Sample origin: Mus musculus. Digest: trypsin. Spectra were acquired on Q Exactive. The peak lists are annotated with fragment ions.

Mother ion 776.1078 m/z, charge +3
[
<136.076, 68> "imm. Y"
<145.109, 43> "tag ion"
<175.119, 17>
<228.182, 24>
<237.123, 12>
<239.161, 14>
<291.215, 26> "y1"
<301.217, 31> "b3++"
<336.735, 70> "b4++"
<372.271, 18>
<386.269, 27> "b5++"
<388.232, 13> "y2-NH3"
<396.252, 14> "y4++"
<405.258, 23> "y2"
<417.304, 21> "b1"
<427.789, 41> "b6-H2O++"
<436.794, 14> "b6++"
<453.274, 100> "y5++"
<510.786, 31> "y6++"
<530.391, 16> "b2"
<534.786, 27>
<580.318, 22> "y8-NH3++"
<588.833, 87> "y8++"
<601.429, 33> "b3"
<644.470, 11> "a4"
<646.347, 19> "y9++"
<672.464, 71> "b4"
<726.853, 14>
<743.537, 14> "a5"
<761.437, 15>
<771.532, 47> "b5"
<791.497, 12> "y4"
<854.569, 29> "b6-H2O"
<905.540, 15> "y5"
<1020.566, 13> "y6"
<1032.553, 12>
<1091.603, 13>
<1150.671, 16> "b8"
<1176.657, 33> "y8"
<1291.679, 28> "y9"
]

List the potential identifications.
[iTRAQ4plex]-K[iTRAQ4plex]LAAVTYN[Deamidated]GVDNNK[iTRAQ4plex]NK[iTRAQ4plex]
Confidence: high
Other possibilities: none

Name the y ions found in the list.
y1, y2, y4, y5, y6, y8 and y9.

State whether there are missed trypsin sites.
Missed cleavages: 2; C-terminal to K1 and K14.

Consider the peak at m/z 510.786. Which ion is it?
It is y6++ at m/z 510.786: the last 6 residues (DNNKNK), charge 2+.

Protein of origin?
Septin-7 (Septin7, O55131), residues 312 to 327.